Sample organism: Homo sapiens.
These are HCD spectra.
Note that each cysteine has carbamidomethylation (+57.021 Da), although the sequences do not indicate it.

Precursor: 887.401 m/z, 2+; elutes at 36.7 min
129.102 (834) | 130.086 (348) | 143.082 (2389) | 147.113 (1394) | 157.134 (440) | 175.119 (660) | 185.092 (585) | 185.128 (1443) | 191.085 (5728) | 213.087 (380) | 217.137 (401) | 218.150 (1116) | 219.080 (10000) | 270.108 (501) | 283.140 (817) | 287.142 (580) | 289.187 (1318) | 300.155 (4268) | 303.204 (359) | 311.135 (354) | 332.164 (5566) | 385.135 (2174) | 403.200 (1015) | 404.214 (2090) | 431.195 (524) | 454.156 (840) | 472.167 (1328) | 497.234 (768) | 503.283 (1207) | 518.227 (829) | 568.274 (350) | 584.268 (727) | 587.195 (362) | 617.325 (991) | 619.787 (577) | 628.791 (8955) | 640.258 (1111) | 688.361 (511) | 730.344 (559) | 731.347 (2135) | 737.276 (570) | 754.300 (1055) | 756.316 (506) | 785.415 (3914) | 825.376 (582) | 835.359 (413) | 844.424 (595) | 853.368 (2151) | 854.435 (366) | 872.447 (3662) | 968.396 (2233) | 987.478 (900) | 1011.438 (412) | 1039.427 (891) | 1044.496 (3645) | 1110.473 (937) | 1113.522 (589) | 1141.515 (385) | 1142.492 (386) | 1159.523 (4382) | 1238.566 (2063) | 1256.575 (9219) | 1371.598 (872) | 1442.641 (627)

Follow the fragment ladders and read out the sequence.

With m/z 887.401 and charge 2+, the precursor has a neutral mass of 1772.787 Da.

y series, read from the C-terminus, beginning at water plus a proton (19.018):
y1 147.113: +128.095 = K
y2 218.150: +71.037 = A
y3 289.187: +71.037 = A
y4 404.214: +115.027 = D
y5 503.283: +99.069 = V
y6 617.325: +114.042 = N
y7 688.361: +71.036 = A
y8 785.415: +97.054 = P
y9 872.447: +87.032 = S
y10 987.478: +115.031 = D
y11 1044.496: +57.018 = G
y12 1159.523: +115.027 = a gap consistent with D
y13 1256.575: +97.052 = P
y14 1371.598: +115.023 = D
y15 1442.641: +71.043 = A
Between the last y ion and the whole peptide (MH+): 331.15 = residues left unassigned

b ladder as read from the N-terminus, with a proton (1.007) as the base:
b2 219.080: +218.073 = perhaps A + M(+15.99), or M + S (order unknown)
b3 332.164: +113.084 = L/I
b4 403.200: +71.036 = A
b5 518.227: +115.027 = D

Sequence with mass gaps: (218.073 Da)LADP(115.027 Da)GDSPANVDAAK. I and L are not distinguished.

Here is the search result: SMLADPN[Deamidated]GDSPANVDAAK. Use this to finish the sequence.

SM accounts for the 218.073 gap (calc. 218.073).
N[Deamidated] accounts for the 115.027 gap (calc. 115.027).
Calculated mass 1772.789 Da; observed 1772.787 Da.

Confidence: 99%
Peak identities:
147.113 y1 +K
218.150 y2 +A
289.187 y3 +A
404.214 y4 +D
503.283 y5 +V
617.325 y6 +N
688.361 y7 +A
785.415 y8 +P
872.447 y9 +S
987.478 y10 +D
1044.496 y11 +G
1159.523 y12 +N[Deamidated]
1256.575 y13 +P
628.791 y13^2
1371.598 y14 +D
1442.641 y15 +A
219.080 b2 +SM
332.164 b3 +L
403.200 b4 +A
518.227 b5 +D
129.102 y1-H2O
130.086 y1-NH3
854.435 y9-H2O
1141.515 y12-H2O
1142.492 y12-NH3
1238.566 y13-H2O
619.787 y13-H2O^2
191.085 a2
143.082 int. AA
157.134 int. LA-CO
185.092 int. SP
185.128 int. LA
213.087 int. DP
270.108 int. PN[Deamidated]G
283.140 int. PAN
300.155 int. LAD
385.135 int. DPN[Deamidated]G
431.195 int. MLAD
472.167 int. PN[Deamidated]GDS
497.234 int. PANVD
568.274 int. PANVDA